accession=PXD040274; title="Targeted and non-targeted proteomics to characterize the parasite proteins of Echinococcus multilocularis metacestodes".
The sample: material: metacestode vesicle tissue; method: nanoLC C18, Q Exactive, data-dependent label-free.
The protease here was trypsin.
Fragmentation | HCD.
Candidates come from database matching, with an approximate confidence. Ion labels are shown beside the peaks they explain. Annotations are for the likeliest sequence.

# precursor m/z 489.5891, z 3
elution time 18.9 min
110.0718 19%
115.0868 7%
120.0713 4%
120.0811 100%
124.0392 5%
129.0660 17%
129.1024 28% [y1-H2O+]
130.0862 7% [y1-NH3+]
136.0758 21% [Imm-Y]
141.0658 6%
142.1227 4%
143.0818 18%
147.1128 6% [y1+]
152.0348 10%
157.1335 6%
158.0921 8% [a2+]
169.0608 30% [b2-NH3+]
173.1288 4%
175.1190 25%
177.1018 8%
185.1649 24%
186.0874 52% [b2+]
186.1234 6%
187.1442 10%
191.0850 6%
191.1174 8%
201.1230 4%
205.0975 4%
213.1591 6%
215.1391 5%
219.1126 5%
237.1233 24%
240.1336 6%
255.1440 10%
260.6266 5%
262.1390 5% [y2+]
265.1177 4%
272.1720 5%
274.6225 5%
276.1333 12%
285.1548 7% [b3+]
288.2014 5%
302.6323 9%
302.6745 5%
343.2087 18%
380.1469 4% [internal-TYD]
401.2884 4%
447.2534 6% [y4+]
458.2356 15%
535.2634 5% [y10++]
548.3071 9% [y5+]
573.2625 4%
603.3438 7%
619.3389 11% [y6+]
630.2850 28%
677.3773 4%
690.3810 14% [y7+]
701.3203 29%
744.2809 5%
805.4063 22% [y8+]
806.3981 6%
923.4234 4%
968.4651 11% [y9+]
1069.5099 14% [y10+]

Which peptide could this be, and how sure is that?
1. GQVITYDAATGKDK: 0.99